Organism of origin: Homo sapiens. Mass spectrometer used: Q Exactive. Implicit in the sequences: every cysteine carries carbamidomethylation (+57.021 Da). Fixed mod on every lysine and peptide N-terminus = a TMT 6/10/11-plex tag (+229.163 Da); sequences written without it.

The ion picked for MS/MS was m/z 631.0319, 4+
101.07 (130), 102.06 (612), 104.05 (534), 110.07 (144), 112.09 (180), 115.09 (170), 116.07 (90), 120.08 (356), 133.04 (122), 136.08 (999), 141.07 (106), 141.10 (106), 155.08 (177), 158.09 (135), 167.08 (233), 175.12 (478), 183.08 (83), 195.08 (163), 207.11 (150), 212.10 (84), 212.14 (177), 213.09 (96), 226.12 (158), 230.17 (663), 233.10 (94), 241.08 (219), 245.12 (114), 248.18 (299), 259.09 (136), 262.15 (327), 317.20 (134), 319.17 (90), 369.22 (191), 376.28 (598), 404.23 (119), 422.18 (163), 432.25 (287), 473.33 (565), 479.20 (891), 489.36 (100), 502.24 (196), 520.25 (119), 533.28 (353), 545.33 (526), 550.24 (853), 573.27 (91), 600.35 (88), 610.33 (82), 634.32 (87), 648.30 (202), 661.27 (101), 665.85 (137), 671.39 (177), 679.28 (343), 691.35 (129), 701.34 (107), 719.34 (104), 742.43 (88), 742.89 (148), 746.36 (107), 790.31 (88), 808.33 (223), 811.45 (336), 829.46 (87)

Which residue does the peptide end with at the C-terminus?
Arginine, i.e. R.

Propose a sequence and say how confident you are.
SSETGAFRVPS[Phospho]PGMEEAGCSR - 0.95

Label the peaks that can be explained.
imm(E) = 102.06 | imm(M) = 104.05 | imm(R-NH3) = 112.09 | imm(F) = 120.08 | imm(C(cam)) = 133.04 | y1-NH3 = 158.09 | y1 = 175.12 | tag ion = 230.17 | y2-NH3 = 245.12 | y2 = 262.15 | b1 = 317.20 | b2 = 404.23 | y3 = 422.18 | y4 = 479.20 | b3 = 533.28 | y5 = 550.24 | b4 = 634.32 | y6-H2O = 661.27 | b11-H3PO4^2 = 665.85 | y6 = 679.28 | b5 = 691.35 | b13-H3PO4^2 = 742.89 | y7-H2O = 790.31 | y7 = 808.33

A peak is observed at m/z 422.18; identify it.
The ion at m/z 422.18 is y3, corresponding to the last 3 residues (CSR), charge 1+.

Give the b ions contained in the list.
b1, b2, b3, b4 and b5.

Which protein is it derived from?
BRCA1-A complex subunit RAP80 (UIMC1, Q96RL1), residues 643 to 663.

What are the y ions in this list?
y1, y2, y3, y4, y5, y6 and y7.